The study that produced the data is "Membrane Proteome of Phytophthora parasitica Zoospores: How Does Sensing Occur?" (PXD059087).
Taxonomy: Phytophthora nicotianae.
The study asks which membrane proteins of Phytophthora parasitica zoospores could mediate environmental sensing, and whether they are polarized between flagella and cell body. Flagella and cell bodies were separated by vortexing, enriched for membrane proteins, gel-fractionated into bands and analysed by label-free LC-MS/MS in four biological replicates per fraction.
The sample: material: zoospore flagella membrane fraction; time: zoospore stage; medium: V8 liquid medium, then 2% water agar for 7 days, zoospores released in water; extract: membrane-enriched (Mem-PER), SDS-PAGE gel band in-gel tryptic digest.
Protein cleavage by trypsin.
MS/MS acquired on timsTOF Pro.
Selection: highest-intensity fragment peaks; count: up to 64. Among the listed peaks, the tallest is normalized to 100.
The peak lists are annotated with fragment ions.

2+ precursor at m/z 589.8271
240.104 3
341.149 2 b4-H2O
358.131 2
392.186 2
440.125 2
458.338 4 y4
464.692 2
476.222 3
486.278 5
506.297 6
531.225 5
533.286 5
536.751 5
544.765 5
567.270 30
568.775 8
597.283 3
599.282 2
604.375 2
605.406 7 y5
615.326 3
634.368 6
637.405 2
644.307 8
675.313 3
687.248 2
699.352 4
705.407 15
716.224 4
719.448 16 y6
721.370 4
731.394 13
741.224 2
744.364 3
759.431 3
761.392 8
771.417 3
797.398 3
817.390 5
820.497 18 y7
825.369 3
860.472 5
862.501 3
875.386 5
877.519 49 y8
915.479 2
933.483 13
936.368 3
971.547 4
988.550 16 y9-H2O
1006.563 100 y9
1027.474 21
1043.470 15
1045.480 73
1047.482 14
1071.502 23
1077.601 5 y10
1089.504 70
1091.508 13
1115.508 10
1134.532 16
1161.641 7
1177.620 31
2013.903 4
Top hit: TAEGTNFLVVK (very high, 99%)
PTMs: none
Precursor error: +4.5 ppm
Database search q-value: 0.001